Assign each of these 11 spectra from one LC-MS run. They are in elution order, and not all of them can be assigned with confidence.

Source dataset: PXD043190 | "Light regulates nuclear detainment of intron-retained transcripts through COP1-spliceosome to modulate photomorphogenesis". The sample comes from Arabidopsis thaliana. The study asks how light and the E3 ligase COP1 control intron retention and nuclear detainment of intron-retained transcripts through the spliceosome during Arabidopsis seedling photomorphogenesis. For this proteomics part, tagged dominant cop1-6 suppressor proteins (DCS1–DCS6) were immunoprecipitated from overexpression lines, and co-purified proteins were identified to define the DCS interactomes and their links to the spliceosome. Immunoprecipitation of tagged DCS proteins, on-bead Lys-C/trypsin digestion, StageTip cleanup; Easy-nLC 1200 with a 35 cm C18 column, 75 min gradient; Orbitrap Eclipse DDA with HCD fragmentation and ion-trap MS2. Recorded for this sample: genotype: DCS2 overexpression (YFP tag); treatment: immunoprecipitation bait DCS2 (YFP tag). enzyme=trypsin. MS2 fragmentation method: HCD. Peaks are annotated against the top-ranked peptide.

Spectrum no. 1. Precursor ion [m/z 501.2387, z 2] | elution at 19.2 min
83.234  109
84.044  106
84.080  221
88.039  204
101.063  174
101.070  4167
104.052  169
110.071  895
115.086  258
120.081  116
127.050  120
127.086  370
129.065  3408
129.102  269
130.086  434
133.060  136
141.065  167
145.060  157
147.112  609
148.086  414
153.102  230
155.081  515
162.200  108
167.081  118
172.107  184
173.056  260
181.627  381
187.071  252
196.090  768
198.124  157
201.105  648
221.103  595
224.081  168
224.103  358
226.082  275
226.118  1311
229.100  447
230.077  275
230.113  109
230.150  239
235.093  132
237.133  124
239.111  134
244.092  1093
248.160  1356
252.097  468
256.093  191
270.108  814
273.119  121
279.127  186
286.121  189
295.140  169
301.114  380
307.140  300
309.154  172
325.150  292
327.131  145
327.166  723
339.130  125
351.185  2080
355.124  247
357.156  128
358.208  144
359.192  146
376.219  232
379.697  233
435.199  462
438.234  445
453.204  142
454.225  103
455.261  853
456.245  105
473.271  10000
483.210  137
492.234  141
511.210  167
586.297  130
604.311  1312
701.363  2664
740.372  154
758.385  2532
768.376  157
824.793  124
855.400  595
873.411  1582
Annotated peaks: 84.044 immonium Q-NH3, 84.080 immonium K-NH3, 88.039 immonium D, 101.070 a2, 104.052 immonium M, 127.086 internal-GP-CO, 129.065 b2, 129.102 y1-H2O, 130.086 y1-NH3, 145.060 internal-DG-CO, 147.112 y1, 155.081 internal-GP, 173.056 internal-DG, 187.071 internal-AD, 198.124 internal-PQ-CO, 201.105 internal-PM-CO, 226.082 b3-H2O, 226.118 internal-PQ, 229.100 internal-PM, 230.113 internal-QT, 230.150 y2-H2O, 244.092 b3, 248.160 y2, 270.108 internal-DGP, 273.119 a4, 286.121 internal-GPM, 301.114 b4, 309.154 internal-PQT-H2O, 327.166 internal-PQT, 351.185 y6^2, 357.156 internal-MPQ, 358.208 y3-H2O, 359.192 y3-NH3, 376.219 y3, 379.697 y7^2, 455.261 y4-H2O, 456.245 y4-NH3, 473.271 y4, 492.234 parent-H2O^2, 586.297 y5-H2O, 604.311 y5, 701.363 y6, 740.372 y7-H2O, 758.385 y7, 855.400 y8-H2O, 873.411 y8
Putative peptide: GADGPMPQTK
P(correct): 0.99
Alternative assignments: none
Calculated mass: 1000.4648 Da
Cleavages seen: 8 of 9
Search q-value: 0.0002

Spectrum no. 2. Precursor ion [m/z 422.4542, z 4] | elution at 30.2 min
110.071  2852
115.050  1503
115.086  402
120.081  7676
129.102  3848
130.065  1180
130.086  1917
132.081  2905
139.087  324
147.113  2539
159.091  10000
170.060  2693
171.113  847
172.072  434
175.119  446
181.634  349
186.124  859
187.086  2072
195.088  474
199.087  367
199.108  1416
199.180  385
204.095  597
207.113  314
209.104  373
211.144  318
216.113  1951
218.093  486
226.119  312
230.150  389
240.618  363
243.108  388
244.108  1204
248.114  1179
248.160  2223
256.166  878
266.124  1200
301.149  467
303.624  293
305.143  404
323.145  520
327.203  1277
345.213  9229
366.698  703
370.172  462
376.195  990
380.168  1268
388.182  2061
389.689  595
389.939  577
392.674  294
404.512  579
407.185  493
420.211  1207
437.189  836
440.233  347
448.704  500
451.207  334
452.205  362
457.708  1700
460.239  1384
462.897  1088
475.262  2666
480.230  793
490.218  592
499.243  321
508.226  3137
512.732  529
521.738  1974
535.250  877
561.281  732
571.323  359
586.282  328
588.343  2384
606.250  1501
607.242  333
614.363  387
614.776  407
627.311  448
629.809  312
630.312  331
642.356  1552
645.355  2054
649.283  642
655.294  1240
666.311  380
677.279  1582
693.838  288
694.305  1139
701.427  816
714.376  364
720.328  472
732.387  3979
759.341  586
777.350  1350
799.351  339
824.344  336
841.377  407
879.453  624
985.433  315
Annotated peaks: 110.071 immonium H, 115.050 b2, 120.081 immonium F, 129.102 y1-H2O, 130.086 y1-NH3, 147.113 y1, 159.091 immonium W, 171.113 internal-PT-CO, 172.072 internal-GGG, 186.124 internal-GK, 195.088 internal-HG, 199.108 internal-PT, 209.104 internal-AH, 216.113 internal-GW-CO, 230.150 y2-H2O, 243.108 internal-GGGA, 244.108 internal-GW, 248.160 y2, 266.124 internal-GAH, 301.149 internal-GKD, 323.145 internal-GAHG, 327.203 y3-H2O, 345.213 y3, 366.698 y7^2, 388.182 internal-SGKD, 420.211 y13^3, 440.233 y8^2, 452.205 internal-WGAH, 460.239 y4, 462.897 y15^3, 561.281 y12^2, 629.809 y13^2, 630.312 y13^2 isotope, 645.355 y6, 693.838 y15^2, 714.376 y7-H2O, 720.328 b16^2, 732.387 y7, 879.453 y8
Putative peptide: GGWGAHGGGAFSGKDPTK
P(correct): 0.99
Alternative assignments: none
Calculated mass: 1685.7910 Da
Cleavages seen: 11 of 17
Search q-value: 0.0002

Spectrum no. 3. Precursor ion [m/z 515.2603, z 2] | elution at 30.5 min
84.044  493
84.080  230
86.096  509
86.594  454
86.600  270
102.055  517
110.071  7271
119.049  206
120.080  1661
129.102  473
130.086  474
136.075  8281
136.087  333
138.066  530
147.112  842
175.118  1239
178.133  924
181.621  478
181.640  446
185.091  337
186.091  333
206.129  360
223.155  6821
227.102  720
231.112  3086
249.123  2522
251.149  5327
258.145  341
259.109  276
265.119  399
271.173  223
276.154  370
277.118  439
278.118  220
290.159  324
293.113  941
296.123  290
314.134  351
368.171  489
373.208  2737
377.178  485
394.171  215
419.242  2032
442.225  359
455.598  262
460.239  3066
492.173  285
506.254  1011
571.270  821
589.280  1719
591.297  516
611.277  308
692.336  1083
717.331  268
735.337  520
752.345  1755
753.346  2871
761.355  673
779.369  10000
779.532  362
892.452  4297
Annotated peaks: 86.096 immonium L/I, 110.071 immonium H, 175.118 y1, 223.155 a2, 251.149 b2, 271.173 y2-NH3, 419.242 y3, 506.254 parent-H2O^2, 611.277 b6, 692.336 y6, 761.355 y7-H2O, 779.369 y7, 892.452 y8
Putative peptide: HLSTGDMLR
P(correct): 0.99
Alternative assignments: none
Calculated mass: 1028.5073 Da
Cleavages seen: 5 of 8
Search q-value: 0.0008

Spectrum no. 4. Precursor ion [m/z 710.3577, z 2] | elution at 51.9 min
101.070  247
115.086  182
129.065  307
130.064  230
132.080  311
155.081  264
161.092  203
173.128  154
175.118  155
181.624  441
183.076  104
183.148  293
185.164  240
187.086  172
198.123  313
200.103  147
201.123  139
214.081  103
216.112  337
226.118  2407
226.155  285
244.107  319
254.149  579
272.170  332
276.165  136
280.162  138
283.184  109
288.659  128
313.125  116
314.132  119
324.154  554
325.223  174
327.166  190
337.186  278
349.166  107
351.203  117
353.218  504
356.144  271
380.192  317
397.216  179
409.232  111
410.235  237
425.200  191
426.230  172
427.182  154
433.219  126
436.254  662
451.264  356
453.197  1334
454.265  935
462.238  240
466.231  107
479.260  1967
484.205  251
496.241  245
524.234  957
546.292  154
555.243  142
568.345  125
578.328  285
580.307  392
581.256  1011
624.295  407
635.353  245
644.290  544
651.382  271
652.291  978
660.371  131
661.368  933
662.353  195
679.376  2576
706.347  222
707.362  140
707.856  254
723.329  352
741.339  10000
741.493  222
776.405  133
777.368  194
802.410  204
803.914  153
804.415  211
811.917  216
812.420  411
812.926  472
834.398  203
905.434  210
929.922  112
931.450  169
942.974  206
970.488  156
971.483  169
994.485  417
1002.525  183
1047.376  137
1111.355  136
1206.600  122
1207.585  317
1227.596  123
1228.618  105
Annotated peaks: 101.070 immonium Q, 161.092 y2, 173.128 a2, 200.103 y3-H2O, 201.123 b2, 254.149 internal-PGV, 280.162 b3-H2O, 324.154 internal-PPE, 327.166 internal-TPQ, 351.203 internal-PGVP, 356.144 internal-PEE, 380.192 internal-PQPG, 426.230 b4, 427.182 internal-PEEA, 453.197 internal-PPEE, 479.260 internal-PQPGV, 484.205 internal-PEEAG, 524.234 internal-PPEEA, 555.243 internal-PEEAGA, 580.307 b6, 581.256 internal-PPEEAG, 644.290 y7, 651.382 a7, 661.368 b7-H2O, 662.353 b7-NH3, 679.376 b7, 723.329 y8-H2O, 741.339 y8, 994.485 y11, 1002.525 b10
Putative peptide: VTPQPGVPPEEAGAA
P(correct): 0.99
Alternative assignments: none
Calculated mass: 1418.7042 Da
Cleavages seen: 7 of 14
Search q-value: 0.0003

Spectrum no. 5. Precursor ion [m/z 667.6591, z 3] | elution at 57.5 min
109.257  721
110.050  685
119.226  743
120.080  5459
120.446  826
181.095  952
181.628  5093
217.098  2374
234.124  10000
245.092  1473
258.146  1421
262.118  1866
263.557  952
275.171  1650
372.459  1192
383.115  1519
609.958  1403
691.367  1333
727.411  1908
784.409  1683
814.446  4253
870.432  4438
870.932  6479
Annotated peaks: 120.080 immonium F, 234.124 a2, 245.092 b2-NH3, 258.146 y2-NH3, 262.118 b2, 275.171 y2, 691.367 y13^2, 727.411 y7, 784.409 y15^2, 814.446 y8, 870.432 y17^2, 870.932 y17^2 isotope
Putative peptide: NFGDSVTTDHISPAGNIQK
P(correct): 0.90
Alternative assignments: none
Calculated mass: 1999.9599 Da
Cleavages seen: 6 of 18
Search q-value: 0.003

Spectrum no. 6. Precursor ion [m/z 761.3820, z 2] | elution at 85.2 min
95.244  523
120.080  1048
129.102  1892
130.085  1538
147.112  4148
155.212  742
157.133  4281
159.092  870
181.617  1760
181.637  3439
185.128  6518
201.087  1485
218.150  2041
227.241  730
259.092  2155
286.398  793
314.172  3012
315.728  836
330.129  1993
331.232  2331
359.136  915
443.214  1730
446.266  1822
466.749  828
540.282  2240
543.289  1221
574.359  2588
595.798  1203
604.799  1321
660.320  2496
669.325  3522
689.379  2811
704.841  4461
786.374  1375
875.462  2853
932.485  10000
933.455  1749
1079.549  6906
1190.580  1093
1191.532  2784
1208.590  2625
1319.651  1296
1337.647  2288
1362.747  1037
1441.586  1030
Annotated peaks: 120.080 immonium F, 129.102 y1-H2O, 130.085 y1-NH3, 147.112 y1, 157.133 a2, 159.092 immonium W, 185.128 b2, 201.087 internal-AE, 218.150 y2, 259.092 internal-EE, 314.172 b3, 330.129 internal-AEE, 331.232 y3, 359.136 internal-GWD, 443.214 b4, 446.266 y4, 466.749 y8^2, 540.282 y9^2, 574.359 y5, 595.798 y10-H2O^2, 604.799 y10^2, 660.320 y11-H2O^2, 669.325 y11^2, 689.379 y6, 704.841 y12^2, 875.462 y7, 932.485 y8, 1079.549 y9, 1190.580 y10-H2O, 1191.532 b10, 1208.590 y10, 1319.651 y11-H2O, 1337.647 y11
Putative peptide: LAEEFGWDKDLAK
P(correct): 0.99
Alternative assignments: none
Calculated mass: 1520.7511 Da
Cleavages seen: 12 of 12
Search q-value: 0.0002

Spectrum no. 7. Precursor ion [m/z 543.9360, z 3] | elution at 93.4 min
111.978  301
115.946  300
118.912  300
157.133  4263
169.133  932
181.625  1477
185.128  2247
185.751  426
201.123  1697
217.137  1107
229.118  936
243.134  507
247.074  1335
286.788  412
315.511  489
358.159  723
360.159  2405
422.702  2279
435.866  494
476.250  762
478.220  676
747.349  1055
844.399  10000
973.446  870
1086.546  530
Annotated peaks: 157.133 a2, 185.128 b2, 201.123 internal-DL-CO, 229.118 internal-DL, 243.134 internal-LE, 247.074 internal-MD, 360.159 internal-LMD, 422.702 y8^2, 476.250 y4, 478.220 y9-H2O^2, 747.349 y7, 844.399 y8, 973.446 y9, 1086.546 y10
Putative peptide: AILMDLEPGT[Dehydrated]MDSVR
P(correct): 0.35
Alternative assignments: anything else (0.65)

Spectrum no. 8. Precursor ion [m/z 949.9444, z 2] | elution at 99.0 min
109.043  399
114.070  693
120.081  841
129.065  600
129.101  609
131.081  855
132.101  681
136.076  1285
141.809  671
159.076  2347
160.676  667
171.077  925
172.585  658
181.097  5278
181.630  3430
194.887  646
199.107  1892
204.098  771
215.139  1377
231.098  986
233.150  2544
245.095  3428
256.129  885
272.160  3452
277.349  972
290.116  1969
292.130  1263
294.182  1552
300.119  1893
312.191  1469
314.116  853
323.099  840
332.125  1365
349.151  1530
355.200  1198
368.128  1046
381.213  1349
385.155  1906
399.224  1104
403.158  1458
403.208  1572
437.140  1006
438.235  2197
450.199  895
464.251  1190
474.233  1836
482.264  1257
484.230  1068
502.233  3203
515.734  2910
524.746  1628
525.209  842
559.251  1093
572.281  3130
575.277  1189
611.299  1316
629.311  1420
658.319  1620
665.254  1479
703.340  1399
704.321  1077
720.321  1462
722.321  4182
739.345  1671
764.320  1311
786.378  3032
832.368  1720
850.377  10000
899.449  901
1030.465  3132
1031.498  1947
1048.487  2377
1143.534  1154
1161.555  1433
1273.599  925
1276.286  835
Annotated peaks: 131.081 internal-SA-CO, 132.101 y1, 136.076 immonium Y, 159.076 internal-SA, 181.097 b2-CH4SO, 199.107 internal-PT, 215.139 y2-H2O, 231.098 internal-TE, 233.150 y2, 245.095 b2, 256.129 internal-PSA, 272.160 y3-H2O, 290.116 internal-MGT, 292.130 internal-YQ, 294.182 internal-PTL-H2O, 312.191 internal-PTL, 314.116 b3-H2O, 332.125 b3, 349.151 internal-GYQ, 355.200 internal-PSAV, 385.155 b4-H2O, 399.224 internal-PTLS, 403.158 b4, 403.208 y4-H2O, 438.235 b5-CH4SO, 484.230 b5-H2O, 502.233 b5, 559.251 b6, 575.277 internal-PSAVGY, 629.311 internal-PTLSTE, 658.319 b7-CH4SO, 704.321 b7-H2O, 720.321 y7-H2O, 722.321 b7, 786.378 b8-CH4SO, 832.368 b8-H2O, 850.377 b8, 1030.465 b10-H2O, 1031.498 y10-H2O, 1048.487 b10, 1143.534 b11-H2O, 1161.555 b11
Putative peptide: M[Oxidation]PSAVGYQPTLSTEMGTL
P(correct): 0.99
Alternative assignments: none
Calculated mass: 1897.8802 Da
Cleavages seen: 11 of 17
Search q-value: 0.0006

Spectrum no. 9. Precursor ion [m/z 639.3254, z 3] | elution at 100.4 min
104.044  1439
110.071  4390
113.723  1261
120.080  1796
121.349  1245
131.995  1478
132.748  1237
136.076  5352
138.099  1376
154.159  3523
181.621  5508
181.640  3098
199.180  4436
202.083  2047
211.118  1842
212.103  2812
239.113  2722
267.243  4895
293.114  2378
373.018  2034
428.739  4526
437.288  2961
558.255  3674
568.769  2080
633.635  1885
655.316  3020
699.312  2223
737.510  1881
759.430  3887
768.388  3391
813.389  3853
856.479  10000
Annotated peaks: 136.076 immonium Y, 202.083 b2, 428.739 y8^2, 558.255 b5, 655.316 b6, 759.430 y7, 768.388 b7, 856.479 y8
Putative peptide: NSDQLPIYEPGLDDIVK
P(correct): 0.90
Alternative assignments: none
Calculated mass: 1914.9575 Da
Cleavages seen: 6 of 16
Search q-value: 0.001

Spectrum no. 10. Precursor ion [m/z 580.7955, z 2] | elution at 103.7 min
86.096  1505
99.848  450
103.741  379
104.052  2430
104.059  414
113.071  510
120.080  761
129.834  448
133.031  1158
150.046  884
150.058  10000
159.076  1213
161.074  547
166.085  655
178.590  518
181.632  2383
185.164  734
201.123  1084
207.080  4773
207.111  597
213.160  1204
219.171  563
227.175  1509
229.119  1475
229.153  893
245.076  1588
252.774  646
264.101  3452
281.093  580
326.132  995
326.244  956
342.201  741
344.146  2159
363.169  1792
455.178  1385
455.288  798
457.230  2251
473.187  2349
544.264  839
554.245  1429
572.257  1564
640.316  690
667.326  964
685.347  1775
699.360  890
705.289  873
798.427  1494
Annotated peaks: 86.096 immonium L/I, 104.052 immonium M, 150.058 y1, 185.164 internal-VL-CO, 201.123 a2, 207.080 y2, 213.160 internal-VL, 227.175 internal-LL, 229.119 b2, 245.076 internal-DE, 264.101 y3, 326.132 b3-H2O, 326.244 internal-VLL, 342.201 internal-EVL, 344.146 b3, 363.169 y4, 455.178 b4-H2O, 455.288 internal-EVLL, 457.230 internal-DEVL, 473.187 b4, 544.264 a5, 554.245 b5-H2O, 572.257 b5, 667.326 b6-H2O, 685.347 b6, 798.427 b7
Putative peptide: EVDEVLLVGGM
P(correct): 0.99
Alternative assignments: none
Calculated mass: 1159.5795 Da
Cleavages seen: 9 of 10
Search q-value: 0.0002

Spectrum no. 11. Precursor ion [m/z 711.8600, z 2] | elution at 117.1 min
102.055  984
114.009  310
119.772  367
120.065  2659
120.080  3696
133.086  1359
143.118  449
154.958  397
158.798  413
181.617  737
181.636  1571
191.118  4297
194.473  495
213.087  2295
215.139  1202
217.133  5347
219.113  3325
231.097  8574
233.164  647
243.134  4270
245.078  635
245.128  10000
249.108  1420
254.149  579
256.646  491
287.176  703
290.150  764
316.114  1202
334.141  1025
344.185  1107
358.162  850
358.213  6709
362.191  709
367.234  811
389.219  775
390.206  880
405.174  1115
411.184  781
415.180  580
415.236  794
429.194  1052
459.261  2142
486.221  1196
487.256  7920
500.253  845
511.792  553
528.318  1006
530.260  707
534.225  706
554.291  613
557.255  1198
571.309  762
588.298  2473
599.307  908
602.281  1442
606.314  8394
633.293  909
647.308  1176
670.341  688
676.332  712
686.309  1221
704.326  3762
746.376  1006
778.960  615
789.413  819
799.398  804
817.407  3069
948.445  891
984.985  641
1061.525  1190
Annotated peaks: 102.055 y1-H2O, 120.065 y1, 120.080 immonium F, 191.118 a2, 215.139 internal-EL-CO, 217.133 internal-PF-CO, 219.113 b2, 231.097 y2-H2O, 243.134 internal-EL, 245.078 internal-DE, 245.128 internal-PF, 249.108 y2, 290.150 b3, 316.114 internal-ADE, 334.141 internal-FAD, 344.185 y3-H2O, 358.162 internal-DEL, 358.213 internal-IPF, 362.191 y3, 405.174 b4, 415.180 internal-DELG, 415.236 internal-GIPF, 429.194 internal-ADEL, 487.256 internal-PFLE, 534.225 b5, 588.298 y5-H2O, 606.314 y5, 647.308 b6, 676.332 a7, 686.309 b7-H2O, 704.326 b7, 789.413 a8, 799.398 b8-H2O, 817.407 b8, 1061.525 b10
Putative peptide: AFADELGIPFLET
P(correct): 0.99
Alternative assignments: none
Calculated mass: 1421.7078 Da
Cleavages seen: 10 of 12
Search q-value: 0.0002